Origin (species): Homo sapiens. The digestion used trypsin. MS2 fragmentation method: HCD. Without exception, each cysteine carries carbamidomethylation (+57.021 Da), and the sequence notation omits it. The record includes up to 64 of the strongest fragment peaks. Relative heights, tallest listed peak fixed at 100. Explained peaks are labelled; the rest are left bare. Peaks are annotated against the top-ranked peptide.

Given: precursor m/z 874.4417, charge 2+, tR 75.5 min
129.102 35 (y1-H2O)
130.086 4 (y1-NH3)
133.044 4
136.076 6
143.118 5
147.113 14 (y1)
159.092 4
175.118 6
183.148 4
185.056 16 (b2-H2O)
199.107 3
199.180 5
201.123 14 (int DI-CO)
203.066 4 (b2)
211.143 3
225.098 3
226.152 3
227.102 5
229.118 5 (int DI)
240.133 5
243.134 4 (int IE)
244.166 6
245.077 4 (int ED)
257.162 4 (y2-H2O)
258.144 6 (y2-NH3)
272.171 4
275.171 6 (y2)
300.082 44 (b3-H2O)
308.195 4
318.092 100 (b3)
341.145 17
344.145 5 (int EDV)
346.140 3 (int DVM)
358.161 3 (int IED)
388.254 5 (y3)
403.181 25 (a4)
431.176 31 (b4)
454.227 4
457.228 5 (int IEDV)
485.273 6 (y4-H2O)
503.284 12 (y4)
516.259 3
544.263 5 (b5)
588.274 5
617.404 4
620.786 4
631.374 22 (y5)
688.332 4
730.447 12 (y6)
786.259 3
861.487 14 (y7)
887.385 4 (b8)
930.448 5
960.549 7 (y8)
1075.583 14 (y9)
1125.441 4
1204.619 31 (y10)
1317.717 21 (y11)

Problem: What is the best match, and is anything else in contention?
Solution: DSDIIEDVMVKDLQK
Reliability: 99%

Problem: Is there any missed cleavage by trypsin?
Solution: Missed after K11; count 1.